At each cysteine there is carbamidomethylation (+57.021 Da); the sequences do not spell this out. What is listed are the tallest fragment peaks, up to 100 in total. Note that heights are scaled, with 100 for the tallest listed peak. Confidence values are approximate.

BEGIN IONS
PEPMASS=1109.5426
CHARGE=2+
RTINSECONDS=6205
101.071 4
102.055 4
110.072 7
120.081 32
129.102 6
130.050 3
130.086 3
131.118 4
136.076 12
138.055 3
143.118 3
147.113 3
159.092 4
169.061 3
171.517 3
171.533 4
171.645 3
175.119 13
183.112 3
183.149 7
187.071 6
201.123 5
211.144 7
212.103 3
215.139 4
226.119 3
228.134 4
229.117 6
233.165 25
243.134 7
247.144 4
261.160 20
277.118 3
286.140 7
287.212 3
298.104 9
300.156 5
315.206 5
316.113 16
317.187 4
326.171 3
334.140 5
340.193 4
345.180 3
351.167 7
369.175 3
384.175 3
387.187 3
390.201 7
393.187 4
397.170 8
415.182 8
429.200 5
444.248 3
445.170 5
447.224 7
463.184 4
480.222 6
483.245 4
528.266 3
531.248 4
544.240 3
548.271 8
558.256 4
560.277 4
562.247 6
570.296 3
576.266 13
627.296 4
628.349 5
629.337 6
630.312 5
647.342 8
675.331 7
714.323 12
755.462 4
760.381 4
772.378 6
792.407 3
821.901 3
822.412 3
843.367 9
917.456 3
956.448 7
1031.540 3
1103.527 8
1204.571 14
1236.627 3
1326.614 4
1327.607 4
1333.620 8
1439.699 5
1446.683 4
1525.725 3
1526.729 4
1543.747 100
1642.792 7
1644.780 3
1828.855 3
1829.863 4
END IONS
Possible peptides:
1. FLEGEVPLETFLESFSSMR, probability 99%
Mods: none
Molecular formula: C101H152N22O32S
Precursor mass error: +1.9 ppm
Cleavages seen: 16 of 18
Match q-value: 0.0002
Species: Mus musculus
Residues the ladder does not order: F1-L2, S17-M18
Fragment assignments: 1543.747 (y13), 120.081 (F immonium), 233.165 (a2), 261.160 (b2), 316.113 (internal-EGE), 1204.571 (y10), 175.119 (y1), 576.266 (b5), 714.323 (y6), 298.104 (internal-EGE-H2O), 843.367 (y7), 1103.527 (y9), 647.342 (a6), 1333.620 (y11), 548.271 (a5), 415.182 (internal-EGEV), 286.140 (internal-GEV), 1642.792 (y14), 390.201 (b3), 211.144 (internal-PL), 183.149 (internal-PL-CO), 243.134 (internal-LE), 447.224 (b4), 675.331 (b6), 956.448 (y8), 187.071 (internal-EG), 772.378 (b7), 480.222 (y4), 229.117 (internal-EV), 300.156 (internal-LEG), 429.200 (internal-LEGE), 201.123 (internal-EV-CO), 102.055 (E immonium), 558.256 (b5-H2O), 1526.729 (y13-NH3), 215.139 (internal-LE-CO), 1829.863 (y16 isotope), 627.296 (y5), 1446.683 (y12), 393.187 (y3), 1525.725 (y13-H2O), 169.061 (internal-EG-H2O), 821.901 (y14^2), 1828.855 (y16), 326.171 (internal-EVP)

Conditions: The study's record names Homo sapiens and Mus musculus. The sample: strain: 4T1 (breast cancer cell line); material: exosomes from cell culture supernatant; extract: sequential ultracentrifugation, tryptic digest. Proteins were subjected to digestion with trypsin. Fragmentation | HCD.